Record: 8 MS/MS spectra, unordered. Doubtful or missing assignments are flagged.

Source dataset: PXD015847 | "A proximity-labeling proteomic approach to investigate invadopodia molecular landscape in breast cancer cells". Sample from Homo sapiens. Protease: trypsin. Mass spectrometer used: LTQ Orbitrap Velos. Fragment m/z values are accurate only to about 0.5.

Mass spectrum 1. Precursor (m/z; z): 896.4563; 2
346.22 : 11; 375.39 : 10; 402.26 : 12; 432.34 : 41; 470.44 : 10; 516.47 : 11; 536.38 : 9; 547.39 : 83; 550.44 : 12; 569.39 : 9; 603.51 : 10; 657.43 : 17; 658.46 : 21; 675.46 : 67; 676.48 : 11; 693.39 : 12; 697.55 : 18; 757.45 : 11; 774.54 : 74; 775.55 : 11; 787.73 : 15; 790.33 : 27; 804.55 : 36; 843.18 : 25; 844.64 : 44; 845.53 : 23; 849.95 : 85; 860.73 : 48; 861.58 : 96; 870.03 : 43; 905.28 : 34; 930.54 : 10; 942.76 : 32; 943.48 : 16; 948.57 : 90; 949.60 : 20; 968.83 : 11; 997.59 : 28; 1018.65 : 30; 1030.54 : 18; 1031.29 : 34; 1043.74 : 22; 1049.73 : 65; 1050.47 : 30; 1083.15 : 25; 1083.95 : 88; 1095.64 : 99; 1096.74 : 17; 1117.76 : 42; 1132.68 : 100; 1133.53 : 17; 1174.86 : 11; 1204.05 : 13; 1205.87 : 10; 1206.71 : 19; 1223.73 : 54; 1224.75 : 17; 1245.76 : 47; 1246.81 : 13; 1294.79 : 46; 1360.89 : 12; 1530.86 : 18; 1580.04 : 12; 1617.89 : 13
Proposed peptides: none found

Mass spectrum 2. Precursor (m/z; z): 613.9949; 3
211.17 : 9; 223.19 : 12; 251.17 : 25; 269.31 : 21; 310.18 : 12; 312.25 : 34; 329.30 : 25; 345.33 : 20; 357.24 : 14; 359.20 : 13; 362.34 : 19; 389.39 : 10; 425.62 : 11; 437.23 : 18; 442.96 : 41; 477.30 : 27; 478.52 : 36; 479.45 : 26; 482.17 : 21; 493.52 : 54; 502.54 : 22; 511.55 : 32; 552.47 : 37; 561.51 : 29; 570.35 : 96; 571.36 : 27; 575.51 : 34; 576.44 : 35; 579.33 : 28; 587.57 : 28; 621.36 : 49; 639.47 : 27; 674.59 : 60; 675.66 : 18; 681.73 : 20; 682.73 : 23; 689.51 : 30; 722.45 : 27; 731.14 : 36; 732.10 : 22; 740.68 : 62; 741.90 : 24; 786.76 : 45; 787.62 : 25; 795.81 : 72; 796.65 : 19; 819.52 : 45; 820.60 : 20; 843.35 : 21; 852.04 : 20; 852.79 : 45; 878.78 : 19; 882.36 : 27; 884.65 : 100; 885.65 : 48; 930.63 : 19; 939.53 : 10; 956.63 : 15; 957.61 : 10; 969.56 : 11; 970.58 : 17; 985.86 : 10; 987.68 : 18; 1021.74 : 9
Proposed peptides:
* HLEINPDHPIVE(+57.02)TLR (more likely than not, 70%)
Assignments:
- b3-H2O, 362.34
- y3, 389.39
- y7++, 442.96
- b4, 493.52
- y8++, 511.55
- y4, 575.51
- y5, 674.59
- y5 iso1, 675.66
- y12++, 731.14
- y6, 787.62
- y13++, 795.81
- b7, 819.52
- b7 iso1, 820.60
- y14++, 852.04
- y7, 884.65
- y7 iso1, 885.65
- b8, 956.63
- b8 iso1, 957.61
- y8, 1021.74

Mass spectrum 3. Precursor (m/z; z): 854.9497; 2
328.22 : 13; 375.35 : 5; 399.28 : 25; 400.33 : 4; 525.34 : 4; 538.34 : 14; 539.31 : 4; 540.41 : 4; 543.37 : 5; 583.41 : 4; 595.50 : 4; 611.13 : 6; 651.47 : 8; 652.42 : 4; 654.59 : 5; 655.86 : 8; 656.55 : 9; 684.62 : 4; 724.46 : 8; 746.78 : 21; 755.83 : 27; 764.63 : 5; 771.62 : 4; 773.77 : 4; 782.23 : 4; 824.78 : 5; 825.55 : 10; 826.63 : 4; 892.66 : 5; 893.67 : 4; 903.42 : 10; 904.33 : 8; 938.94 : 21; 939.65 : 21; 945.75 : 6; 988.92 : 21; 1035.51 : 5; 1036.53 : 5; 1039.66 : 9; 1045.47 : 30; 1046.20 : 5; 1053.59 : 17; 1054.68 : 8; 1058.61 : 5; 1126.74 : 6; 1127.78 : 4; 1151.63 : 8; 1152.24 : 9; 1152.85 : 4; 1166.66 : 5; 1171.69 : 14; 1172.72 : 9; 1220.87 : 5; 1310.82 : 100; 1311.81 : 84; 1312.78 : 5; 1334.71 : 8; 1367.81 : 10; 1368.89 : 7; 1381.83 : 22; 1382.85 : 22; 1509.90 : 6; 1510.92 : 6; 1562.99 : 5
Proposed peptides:
* (+57.02)-AAQAPSSFQLLYDLK (more likely than not, 75%)
Assignments:
- b3, 328.22
- y3, 375.35
- b4, 399.28
- b4 iso1, 400.33
- y4, 538.34
- y4 iso1, 539.31
- b6, 583.41
- y5, 651.47
- y11++, 655.86
- y13++, 755.83
- y6, 764.63
- y7, 892.66
- y8, 1039.66
- b10, 1058.61
- y9, 1126.74
- y9 iso1, 1127.78
- b11, 1171.69
- b11 iso1, 1172.72
- y11, 1310.82
- y11 iso1, 1311.81
- b12, 1334.71
- y12, 1381.83
- y12 iso1, 1382.85
- y13, 1509.90
- y13 iso1, 1510.92

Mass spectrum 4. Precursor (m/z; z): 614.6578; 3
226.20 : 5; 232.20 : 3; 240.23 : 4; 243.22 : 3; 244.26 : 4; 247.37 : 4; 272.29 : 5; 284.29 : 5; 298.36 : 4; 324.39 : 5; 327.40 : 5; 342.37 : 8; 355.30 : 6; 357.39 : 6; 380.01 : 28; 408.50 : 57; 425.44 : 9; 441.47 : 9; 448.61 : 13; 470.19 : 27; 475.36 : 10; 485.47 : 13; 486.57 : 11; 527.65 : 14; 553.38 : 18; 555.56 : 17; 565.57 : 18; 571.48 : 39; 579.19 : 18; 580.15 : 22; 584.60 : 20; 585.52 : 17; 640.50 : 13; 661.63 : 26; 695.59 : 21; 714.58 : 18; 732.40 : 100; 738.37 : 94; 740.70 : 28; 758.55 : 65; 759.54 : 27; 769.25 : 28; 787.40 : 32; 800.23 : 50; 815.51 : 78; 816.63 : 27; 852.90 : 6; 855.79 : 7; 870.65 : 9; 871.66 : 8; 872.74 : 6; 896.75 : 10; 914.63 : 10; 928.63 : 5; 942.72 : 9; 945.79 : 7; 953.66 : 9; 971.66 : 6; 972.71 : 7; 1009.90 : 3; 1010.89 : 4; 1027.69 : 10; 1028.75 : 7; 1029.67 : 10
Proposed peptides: unassigned

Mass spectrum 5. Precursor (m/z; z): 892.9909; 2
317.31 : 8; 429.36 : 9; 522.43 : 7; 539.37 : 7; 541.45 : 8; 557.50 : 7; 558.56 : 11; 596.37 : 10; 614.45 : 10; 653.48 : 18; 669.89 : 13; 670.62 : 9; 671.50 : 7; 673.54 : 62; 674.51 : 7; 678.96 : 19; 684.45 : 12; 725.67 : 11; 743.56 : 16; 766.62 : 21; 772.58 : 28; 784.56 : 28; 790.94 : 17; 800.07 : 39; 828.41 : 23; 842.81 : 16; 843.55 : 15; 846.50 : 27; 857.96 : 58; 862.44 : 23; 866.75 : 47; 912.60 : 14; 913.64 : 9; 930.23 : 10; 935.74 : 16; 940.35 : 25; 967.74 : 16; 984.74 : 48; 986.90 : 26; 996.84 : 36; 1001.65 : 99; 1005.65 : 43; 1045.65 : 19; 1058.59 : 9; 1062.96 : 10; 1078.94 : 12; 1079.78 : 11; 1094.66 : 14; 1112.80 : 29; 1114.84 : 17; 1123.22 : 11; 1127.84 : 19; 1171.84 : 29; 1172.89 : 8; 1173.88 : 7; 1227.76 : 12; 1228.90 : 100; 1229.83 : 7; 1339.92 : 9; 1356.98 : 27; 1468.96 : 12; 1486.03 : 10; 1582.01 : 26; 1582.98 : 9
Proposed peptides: unassigned

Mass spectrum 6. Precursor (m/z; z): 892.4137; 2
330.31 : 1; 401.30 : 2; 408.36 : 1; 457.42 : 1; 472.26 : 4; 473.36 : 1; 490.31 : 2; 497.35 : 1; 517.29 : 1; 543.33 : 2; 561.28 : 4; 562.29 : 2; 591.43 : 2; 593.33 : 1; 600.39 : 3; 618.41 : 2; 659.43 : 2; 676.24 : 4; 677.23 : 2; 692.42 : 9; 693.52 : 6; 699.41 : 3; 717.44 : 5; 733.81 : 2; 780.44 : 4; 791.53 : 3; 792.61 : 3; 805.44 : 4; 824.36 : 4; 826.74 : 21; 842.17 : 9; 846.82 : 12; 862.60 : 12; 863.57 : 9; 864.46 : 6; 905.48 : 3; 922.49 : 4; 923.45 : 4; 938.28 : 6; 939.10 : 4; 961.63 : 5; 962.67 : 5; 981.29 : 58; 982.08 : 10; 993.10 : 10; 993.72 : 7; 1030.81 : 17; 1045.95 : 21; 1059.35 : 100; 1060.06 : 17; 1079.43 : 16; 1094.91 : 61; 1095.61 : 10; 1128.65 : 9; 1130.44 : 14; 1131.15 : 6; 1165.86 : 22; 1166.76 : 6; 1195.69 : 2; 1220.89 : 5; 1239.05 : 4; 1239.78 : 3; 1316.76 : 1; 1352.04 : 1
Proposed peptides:
* MDENE(+57.02)FVAVTSTNAAK (less likely, 25%)
* MDE(+57.02)NEFVAVTSTNAAK (less likely, 5%)
* MD(+57.02)ENEFVAVTSTNAAK (less likely, 5%)
Assignments, assuming the first:
- b4-H2O, 472.26
- b4, 490.31
- y6, 591.43
- b5-NH3, 659.43
- b5, 676.24
- y7, 692.42
- y8, 791.53
- b6-H2O, 805.44
- y9, 862.60
- b7-NH3, 905.48
- b7, 922.49
- y10, 961.63

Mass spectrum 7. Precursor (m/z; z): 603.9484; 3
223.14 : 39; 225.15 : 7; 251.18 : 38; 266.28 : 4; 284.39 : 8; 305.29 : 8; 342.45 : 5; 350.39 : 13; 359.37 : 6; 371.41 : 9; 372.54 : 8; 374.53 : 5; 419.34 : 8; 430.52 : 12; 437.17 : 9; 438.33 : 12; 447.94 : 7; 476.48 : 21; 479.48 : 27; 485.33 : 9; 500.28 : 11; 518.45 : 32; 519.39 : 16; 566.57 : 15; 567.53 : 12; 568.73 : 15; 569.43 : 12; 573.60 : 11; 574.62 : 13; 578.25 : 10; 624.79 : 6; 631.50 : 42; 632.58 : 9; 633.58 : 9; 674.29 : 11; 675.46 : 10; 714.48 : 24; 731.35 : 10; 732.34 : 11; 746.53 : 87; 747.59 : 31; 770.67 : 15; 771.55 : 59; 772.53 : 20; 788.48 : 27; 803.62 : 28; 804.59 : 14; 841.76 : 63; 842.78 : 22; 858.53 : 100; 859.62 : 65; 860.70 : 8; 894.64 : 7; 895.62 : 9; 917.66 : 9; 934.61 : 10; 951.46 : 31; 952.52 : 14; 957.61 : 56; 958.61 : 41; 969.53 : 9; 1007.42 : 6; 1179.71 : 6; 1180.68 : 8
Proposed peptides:
* KDDE(+57.02)ENYLDLFSHK (less likely, 30%)
* KDDEE(+57.02)NYLDLFSHK (less likely, 15%)
* KD(+57.02)DEENYLDLFSHK (less likely, 15%)
* KDD(+57.02)EENYLDLFSHK (less likely, 10%)
Assignments, assuming the first:
- y2-H2O, 266.28
- y2, 284.39
- b3, 359.37
- y3, 371.41
- y7++, 430.52
- b7++, 476.48
- y4, 518.45
- y5, 631.50
- y5 iso1, 632.58
- b5, 674.29
- y6, 746.53
- y6 iso1, 747.59
- b6, 788.48
- y13++, 841.76
- b7, 951.46
- b7 iso1, 952.52
- b9, 1179.71

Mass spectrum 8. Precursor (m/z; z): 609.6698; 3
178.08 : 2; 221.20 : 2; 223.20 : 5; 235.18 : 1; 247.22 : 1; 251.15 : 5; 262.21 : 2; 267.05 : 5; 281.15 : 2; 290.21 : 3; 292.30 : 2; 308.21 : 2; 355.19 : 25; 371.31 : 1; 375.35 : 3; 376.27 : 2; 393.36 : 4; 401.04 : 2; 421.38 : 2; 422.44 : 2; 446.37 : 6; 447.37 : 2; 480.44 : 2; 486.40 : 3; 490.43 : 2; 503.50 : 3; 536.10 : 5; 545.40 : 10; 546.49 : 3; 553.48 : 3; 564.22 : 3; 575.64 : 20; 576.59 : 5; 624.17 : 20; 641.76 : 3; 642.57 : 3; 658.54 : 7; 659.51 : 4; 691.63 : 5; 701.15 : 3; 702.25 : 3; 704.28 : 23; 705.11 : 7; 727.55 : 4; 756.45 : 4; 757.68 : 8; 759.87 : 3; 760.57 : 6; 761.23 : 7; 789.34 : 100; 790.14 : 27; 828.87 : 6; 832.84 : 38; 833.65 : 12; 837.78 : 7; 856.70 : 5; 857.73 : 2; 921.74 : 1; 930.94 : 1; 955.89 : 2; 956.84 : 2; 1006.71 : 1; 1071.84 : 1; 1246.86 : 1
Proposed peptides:
* YSGLC(+57.02)PH(+57.02)VVVLVATVR (more likely than not, 75%)
Assignments:
- a2, 223.20
- b2, 251.15
- b3-H2O, 290.21
- b3, 308.21
- y3, 375.35
- b4, 421.38
- y4, 446.37
- y4 iso1, 447.37
- b8++, 486.40
- y5, 545.40
- y5 iso1, 546.49
- y10++, 575.64
- y11++, 624.17
- y6, 658.54
- b12++, 691.63
- y12++, 704.28
- y7, 757.68
- y13++, 760.57
- y14++, 789.34
- y15++, 832.84
- y8, 856.70
- y8 iso1, 857.73
- y11, 1246.86